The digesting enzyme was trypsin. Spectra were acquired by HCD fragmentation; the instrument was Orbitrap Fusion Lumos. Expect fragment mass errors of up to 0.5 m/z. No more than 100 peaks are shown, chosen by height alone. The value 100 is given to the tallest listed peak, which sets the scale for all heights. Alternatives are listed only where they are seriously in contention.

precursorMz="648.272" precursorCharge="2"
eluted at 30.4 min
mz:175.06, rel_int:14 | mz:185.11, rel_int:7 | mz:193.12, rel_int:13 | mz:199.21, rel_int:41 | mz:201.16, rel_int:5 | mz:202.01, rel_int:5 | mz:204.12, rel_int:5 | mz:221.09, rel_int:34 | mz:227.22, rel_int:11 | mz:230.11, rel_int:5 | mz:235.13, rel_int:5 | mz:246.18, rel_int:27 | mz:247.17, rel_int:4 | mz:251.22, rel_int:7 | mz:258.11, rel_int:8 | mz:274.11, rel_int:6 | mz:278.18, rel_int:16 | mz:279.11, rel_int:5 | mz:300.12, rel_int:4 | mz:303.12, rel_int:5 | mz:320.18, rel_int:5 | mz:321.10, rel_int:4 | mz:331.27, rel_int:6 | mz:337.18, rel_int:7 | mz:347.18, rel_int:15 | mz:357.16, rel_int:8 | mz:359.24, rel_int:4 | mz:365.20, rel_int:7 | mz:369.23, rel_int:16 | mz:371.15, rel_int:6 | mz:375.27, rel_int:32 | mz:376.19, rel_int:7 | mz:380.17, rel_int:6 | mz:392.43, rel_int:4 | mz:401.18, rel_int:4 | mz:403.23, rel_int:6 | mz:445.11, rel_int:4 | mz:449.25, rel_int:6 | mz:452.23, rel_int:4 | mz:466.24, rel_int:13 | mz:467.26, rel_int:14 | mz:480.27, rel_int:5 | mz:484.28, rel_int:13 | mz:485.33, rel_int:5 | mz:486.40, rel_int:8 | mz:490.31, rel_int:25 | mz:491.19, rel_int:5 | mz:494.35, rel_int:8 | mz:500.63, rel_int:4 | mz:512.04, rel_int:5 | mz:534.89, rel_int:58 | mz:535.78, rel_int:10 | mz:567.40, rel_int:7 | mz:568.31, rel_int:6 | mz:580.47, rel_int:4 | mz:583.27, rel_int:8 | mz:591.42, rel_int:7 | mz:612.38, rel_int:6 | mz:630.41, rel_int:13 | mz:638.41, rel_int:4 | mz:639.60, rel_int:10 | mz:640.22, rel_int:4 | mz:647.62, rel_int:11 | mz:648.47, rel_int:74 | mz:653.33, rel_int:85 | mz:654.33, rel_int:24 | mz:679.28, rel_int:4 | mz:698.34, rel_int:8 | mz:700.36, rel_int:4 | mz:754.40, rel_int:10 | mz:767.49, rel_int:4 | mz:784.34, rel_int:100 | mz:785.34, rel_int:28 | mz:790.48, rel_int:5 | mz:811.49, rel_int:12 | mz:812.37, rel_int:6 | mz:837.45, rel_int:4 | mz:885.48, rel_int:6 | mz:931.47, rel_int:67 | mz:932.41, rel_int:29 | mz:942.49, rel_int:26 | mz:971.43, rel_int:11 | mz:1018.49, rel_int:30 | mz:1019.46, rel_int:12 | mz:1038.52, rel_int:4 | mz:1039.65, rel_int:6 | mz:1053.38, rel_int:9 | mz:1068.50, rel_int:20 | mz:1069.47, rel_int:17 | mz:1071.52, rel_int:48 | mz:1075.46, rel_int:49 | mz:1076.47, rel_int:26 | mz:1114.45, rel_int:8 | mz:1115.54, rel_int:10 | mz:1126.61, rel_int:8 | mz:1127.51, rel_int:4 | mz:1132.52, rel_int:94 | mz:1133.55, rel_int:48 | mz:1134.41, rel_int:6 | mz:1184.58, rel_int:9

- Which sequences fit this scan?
  YGGSFMYDEAR
Match confidence: very strong, 99%

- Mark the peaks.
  [(175.06, "y1"), (193.12, "a2"), (221.09, "b2"), (246.18, "y2"), (278.18, "b3"), (337.18, "a4"), (347.18, "b4-18"), (357.16, "y3-18"), (365.20, "b4"), (375.27, "y3"), (376.19, "y3 iso1"), (466.24, "y7^2+"), (484.28, "a5"), (490.31, "y4"), (491.19, "y4 iso1"), (639.60, "parent-18^2+"), (653.33, "y5"), (654.33, "y5 iso1"), (784.34, "y6"), (785.34, "y6 iso1"), (931.47, "y7"), (932.41, "y7 iso1"), (1018.49, "y8"), (1019.46, "y8 iso1"), (1075.46, "y9"), (1076.47, "y9 iso1"), (1114.45, "y10-18"), (1115.54, "y10-17"), (1132.52, "y10"), (1133.55, "y10 iso1")]